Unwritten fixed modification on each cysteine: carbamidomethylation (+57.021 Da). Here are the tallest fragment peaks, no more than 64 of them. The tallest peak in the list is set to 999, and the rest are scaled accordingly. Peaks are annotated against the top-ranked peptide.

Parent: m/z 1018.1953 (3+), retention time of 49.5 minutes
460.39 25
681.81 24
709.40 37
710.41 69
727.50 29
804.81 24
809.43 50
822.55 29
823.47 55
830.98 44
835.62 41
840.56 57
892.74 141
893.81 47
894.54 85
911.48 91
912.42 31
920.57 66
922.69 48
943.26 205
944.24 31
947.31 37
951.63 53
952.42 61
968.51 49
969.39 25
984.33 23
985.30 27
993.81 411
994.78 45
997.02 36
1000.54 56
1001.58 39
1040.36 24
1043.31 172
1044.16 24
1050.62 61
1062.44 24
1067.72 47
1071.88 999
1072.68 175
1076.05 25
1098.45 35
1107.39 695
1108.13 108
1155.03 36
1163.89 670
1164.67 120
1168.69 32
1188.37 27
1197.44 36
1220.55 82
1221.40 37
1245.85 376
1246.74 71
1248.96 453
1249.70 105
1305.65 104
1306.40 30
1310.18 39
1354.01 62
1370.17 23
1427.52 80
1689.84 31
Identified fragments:
mz,ion
709.40,b7-H2O
710.41,b7-NH3
727.50,b7
823.47,b8-NH3
835.62,y15²⁺
840.56,b8
892.74,y16²⁺
894.54,b9-NH3
911.48,b9
912.42,b9 iso1
943.26,y17²⁺
968.51,b10
969.39,b10 iso1
993.81,y18²⁺
1043.31,y19²⁺
1050.62,b11-NH3
1067.72,b11
1071.88,y20²⁺
1107.39,y21²⁺
1163.89,y22²⁺
1168.69,b12
1220.55,y23²⁺
1248.96,y24²⁺
1305.65,y25²⁺
Suggested sequence: EANELGILAGVTTNPSLVAKEANVSFHDR
Confidence: 0.90
Other contenders: nothing close
Formula: C132H214N38O45; Theoretical neutral mass: 3051.5625 Da; Error: +0.5 ppm; Cleavages seen: 11 of 28; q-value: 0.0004; Protein match: Transaldolase (tal, P19669); Protein's organism: Bacillus subtilis; Measured neutral mass: 3051.564 Da; Order not fixed by the main ion series: E1-E4, P15-R29

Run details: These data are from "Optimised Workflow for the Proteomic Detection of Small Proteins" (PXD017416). Sampled organism(s): Bacillus subtilis subsp. subtilis str. 168. Recorded for this sample: strain: 168 trp+; material: cells (intracellular proteins); extract: Arg-C digest; method: LTQ Orbitrap Elite, CID. Fragmented by CID. Fragment m/z values are accurate only to about 0.5.